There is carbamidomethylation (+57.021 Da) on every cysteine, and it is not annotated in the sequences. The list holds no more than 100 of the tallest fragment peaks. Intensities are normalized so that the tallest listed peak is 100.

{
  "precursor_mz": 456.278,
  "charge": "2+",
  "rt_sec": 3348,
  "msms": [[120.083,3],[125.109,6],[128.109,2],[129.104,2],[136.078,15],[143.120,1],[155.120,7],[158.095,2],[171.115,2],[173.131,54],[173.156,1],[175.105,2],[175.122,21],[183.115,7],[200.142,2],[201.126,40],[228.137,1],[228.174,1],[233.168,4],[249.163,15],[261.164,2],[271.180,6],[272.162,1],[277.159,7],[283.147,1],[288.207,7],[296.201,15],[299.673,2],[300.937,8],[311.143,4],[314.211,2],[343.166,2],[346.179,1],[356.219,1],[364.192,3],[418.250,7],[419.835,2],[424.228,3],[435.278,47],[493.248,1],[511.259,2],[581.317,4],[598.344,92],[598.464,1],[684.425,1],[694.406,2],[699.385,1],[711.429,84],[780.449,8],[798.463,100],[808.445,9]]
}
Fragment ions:
175.122 → y(1)
288.207 → y(2)
435.278 → y(3)
598.344 → y(4)
299.673 → y(4)++
711.429 → y(5)
356.219 → y(5)++
798.463 → y(6)
201.126 → b(2)
314.211 → b(3)
158.095 → y(1)-NH3
271.180 → y(2)-NH3
418.250 → y(3)-NH3
581.317 → y(4)-NH3
694.406 → y(5)-NH3
780.449 → y(6)-H2O
183.115 → b(2)-H2O
296.201 → b(3)-H2O
173.131 → a(2)
233.168 → internal-FI-CO
249.163 → internal-LY-CO
261.164 → internal-FI
277.159 → internal-LY
283.147 → internal-YF-CO
311.143 → internal-YF
346.179 → internal-SLY-H2O
364.192 → internal-SLY
424.228 → internal-LYF
511.259 → internal-SLYF
120.083 → imm F
136.078 → imm Y
Putative IDs:
#1 LSLYFIR (99%)
Modifications: none
Molecular formula: C45H70N10O10
Precursor neutral mass: 910.541 Da
Order taken from the database: none

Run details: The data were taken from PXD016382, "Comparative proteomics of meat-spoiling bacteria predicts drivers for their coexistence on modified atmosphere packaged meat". The proteins had been digested by trypsin. How were the spectra acquired? On Q Exactive HF-X, using HCD.